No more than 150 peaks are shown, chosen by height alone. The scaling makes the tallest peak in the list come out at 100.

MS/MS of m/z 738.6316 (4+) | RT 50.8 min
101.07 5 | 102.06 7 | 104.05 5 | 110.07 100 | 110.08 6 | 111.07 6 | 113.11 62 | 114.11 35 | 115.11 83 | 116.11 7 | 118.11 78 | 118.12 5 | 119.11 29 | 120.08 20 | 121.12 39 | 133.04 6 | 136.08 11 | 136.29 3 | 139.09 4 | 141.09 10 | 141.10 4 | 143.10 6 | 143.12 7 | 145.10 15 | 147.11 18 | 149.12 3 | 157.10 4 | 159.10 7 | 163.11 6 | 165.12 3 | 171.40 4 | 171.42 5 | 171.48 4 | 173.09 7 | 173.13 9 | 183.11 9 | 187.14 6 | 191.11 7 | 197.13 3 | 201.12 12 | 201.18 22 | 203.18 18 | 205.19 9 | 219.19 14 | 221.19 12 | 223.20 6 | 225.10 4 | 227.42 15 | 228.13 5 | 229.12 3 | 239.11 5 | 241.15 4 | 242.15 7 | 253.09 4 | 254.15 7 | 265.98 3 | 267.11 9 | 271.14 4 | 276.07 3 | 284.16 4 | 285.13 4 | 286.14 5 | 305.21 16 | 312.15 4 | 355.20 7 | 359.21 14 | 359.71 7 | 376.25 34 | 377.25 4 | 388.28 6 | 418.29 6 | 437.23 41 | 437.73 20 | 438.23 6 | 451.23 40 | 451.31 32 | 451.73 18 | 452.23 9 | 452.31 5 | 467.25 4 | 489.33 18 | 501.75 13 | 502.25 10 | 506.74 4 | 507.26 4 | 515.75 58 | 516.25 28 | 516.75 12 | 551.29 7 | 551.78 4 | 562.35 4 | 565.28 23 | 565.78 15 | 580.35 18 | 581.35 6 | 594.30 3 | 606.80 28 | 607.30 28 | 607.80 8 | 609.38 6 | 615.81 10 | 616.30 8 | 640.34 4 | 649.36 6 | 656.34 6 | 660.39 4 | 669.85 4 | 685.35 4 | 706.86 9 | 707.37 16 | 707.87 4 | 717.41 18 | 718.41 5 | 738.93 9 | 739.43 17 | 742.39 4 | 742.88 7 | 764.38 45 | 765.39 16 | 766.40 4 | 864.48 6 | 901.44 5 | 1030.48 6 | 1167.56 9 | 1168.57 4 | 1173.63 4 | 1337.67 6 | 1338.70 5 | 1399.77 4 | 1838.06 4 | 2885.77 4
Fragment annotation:
y1 451.31
y2 580.35
y3 717.41
y3++ 359.21
y4 864.48
y7 1167.56
y9 1337.67
b1 376.25
b2 489.33
b3 649.36
b4 764.38
b5 901.44
b5++ 451.23
b6 1030.48
b6++ 515.75
b7++ 565.28
b8++ 615.81
y2-H2O 562.35
b6-H2O++ 506.74
b8-H2O++ 606.80
b9-H2O++ 656.34
b10-H2O++ 706.86
b11-H2O++ 742.39
b11-NH3++ 742.88
int TA 173.09
int VT 201.12
int FH 285.13
imm(E) 102.06
imm(M) 104.05
imm(H) 110.07
imm(C(cam)) 133.04
cleaved tag 305.21
reporter 113.11
reporter 114.11
reporter 115.11
reporter 116.11
reporter 118.11
reporter 118.12
reporter 119.11
reporter 121.12
imm(H) isotope 111.07
y3++ isotope 359.71
b1 isotope 377.25
b5++ isotope 451.73
b5++ 2nd isotope 452.23
y1 isotope 452.31
b6++ isotope 516.25
b6++ 2nd isotope 516.75
b7++ isotope 565.78
y2 isotope 581.35
b8-H2O++ isotope 607.30
b8-H2O++ 2nd isotope 607.80
b8++ isotope 616.30
y3 isotope 718.41
b4 isotope 765.39
b4 2nd isotope 766.40
y7 isotope 1168.57
Candidates:
* [iTRAQ8plex]-ALC[Carbamidomethyl]N[Deamidated]HEVTVTAIGIGDMFHEK[iTRAQ8plex] (prob. 99%)
PTMs: an iTRAQ 8-plex tag on the N-terminus, carbamidomethylation on C3, deamidation on N4 and an iTRAQ 8-plex tag on K21
Formula: C115[13C]14H207N33[15N]2O39S2
Calculated mass: 2950.5142 Da
Mass error: -5.7 ppm
Cleavages seen: 14 of 20
Residues the ladder does not order: V9-I12, G13-I14, G15-M17

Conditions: Sample: Capra hircus. The sample: strain: Anhui white goat; material: ovary; itraq mix: prepubertal and pubertal ovaries. Enzyme: trypsin. The measurements were made on Q Exactive HF.